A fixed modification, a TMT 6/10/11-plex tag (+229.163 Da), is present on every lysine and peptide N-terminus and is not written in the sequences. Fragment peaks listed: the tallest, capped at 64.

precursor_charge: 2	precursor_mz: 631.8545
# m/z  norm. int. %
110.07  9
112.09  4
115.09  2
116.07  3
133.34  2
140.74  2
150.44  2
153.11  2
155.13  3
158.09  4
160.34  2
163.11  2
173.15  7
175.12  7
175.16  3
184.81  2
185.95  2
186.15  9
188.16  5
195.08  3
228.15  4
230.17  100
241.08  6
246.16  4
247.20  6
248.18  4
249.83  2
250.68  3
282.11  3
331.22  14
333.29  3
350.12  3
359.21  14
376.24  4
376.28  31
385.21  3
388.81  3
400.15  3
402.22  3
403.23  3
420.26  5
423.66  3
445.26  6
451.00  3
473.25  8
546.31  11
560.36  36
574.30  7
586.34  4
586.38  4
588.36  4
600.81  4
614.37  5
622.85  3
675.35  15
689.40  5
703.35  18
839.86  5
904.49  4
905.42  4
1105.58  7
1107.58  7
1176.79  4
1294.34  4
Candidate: ENTEPSK (90%)
Calculated mass: 1261.6920 Da | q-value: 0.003 | Protein: Stress-response A/B barrel domain-containing protein (KIW84_040625, A0A9D4X7K7) | Taxon: Pisum sativum | Observed mass: 1261.694 Da
Peak assignments: 230.17 = intact tag, 560.36 = y3, 376.28 = y1, 703.35 = b4, 675.35 = a4, 331.22 = a1, 359.21 = b1, 546.31 = a3, 473.25 = b2, 574.30 = b3, 445.26 = a2, 689.40 = y4, 904.49 = y6

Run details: The origin of the sample is Lathyrus oleraceus subsp. oleraceus. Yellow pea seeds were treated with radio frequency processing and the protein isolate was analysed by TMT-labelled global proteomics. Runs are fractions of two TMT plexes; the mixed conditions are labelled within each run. Conditions of this sample: material: seed protein isolate. Proteolysis: trypsin. Instrument: Q Exactive, HCD.